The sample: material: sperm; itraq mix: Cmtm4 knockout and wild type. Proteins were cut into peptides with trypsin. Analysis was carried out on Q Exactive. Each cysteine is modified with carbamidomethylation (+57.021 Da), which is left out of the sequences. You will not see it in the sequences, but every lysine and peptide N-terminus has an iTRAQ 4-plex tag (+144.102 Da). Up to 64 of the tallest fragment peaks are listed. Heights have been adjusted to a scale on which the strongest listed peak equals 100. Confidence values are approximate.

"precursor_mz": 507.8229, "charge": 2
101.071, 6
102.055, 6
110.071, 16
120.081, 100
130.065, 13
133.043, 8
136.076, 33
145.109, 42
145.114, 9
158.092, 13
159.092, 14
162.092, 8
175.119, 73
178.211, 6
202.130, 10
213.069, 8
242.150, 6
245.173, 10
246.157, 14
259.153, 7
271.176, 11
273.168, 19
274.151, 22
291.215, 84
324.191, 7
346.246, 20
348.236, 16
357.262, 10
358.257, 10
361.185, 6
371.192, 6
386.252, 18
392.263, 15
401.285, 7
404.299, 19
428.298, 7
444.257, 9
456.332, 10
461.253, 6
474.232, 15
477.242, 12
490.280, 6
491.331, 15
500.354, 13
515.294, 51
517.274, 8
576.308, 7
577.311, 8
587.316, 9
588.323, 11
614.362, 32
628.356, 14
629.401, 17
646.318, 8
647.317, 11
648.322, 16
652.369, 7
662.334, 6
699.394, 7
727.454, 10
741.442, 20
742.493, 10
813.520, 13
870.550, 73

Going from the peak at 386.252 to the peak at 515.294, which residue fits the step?
gap=129.042; residue=glutamate (E); residue mass=129.043

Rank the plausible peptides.
GAIEVLIR
Match confidence: very high
Other contenders: nothing close

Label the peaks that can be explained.
102.06,imm E
145.11,intact tag
158.09,y1-17
175.12,y1
202.13,b1
245.17,a2
271.18,y2-17
273.17,b2
358.26,a3
386.25,b3
401.29,y3
500.35,y4
515.29,b4
614.36,b5
629.40,y5
727.45,b6
742.49,y6
813.52,y7

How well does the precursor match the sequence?
We calculate m/z 507.8250, so the error is -4.2 ppm.

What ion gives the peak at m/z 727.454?
The ion at m/z 727.454 is b6, corresponding to the first 6 residues (GAIEVL), charge 1+.